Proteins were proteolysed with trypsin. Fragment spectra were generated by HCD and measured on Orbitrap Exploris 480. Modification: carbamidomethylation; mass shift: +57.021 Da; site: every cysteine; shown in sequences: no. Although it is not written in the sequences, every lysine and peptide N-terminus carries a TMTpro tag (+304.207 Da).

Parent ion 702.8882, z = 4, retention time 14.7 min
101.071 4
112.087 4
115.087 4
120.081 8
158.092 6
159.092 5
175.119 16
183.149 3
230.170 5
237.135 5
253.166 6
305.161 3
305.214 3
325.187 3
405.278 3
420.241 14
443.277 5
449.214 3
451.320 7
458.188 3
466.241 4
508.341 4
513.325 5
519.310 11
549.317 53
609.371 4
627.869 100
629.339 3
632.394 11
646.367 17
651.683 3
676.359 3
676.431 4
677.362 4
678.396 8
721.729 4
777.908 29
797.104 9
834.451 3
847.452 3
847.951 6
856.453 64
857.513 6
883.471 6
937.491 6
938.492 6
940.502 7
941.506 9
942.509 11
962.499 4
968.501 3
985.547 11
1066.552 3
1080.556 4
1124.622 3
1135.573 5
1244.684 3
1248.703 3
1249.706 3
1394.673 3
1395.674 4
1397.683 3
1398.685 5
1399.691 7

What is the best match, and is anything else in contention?
DVIPRPDPGTSDLREPLPVQFR
Reliability: high, 99%

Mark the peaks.
immonium Q: 101.071
immonium R-NH3: 112.087
immonium F: 120.081
y1-NH3: 158.092
y1: 175.119
y2-NH3: 305.161
whole tag: 305.214
internal PVQ: 325.187
b1: 420.241
b5++: 443.277
internal PGTSD: 458.188
internal PRPD: 466.241
b2: 519.310
y4: 549.317
y10++: 627.869
y5-NH3: 629.339
b3: 632.394
y5: 646.367
b15+++: 651.683
b17+++: 721.729
b12++: 777.908
y21+++: 797.104
b13++: 834.451
y15-H2O++: 847.452
y15-NH3++: 847.951
y15++: 856.453
y17++: 962.499
y8: 985.547
y19-NH3++: 1080.556
y9-NH3: 1124.622

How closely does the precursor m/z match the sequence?
Theory gives m/z 702.8886; the error is then -0.6 ppm.

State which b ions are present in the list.
b1, b2, b3, b5, b12, b13, b15 and b17.